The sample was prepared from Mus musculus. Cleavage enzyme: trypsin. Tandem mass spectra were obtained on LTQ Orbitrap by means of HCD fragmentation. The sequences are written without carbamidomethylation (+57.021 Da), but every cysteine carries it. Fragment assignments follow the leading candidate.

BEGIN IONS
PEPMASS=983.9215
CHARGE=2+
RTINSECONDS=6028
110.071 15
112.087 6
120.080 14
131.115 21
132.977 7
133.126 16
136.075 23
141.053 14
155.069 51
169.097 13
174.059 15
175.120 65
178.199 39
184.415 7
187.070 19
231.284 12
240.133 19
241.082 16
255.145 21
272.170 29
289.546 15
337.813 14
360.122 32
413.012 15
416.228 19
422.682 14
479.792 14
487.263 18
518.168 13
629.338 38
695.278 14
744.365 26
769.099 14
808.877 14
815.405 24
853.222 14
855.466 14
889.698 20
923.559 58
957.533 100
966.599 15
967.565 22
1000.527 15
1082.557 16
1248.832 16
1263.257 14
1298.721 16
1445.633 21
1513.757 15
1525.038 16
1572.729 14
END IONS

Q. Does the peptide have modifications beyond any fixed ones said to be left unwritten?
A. Yes, the following: acetylation on the N-terminus and oxidation on M8.

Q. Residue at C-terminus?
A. Arginine, symbol R.

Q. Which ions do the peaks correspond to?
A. 175.12 y1, 272.17 y2, 416.23 y4, 487.26 y5, 629.34 y7, 744.37 y8, 815.41 y9, 174.06 b1, 360.12 b3, 255.15 y2-17, 1082.56 y12-64, 112.09 imm R-17

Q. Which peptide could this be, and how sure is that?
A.
- [Acetyl]-MEGVDCSM[Oxidation]ALADAAAGSPR (near certain)

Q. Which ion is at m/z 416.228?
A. m/z 416.228 is due to y4, that is, the last 4 residues (GSPR), charge 1+.

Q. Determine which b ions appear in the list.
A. b1 and b3.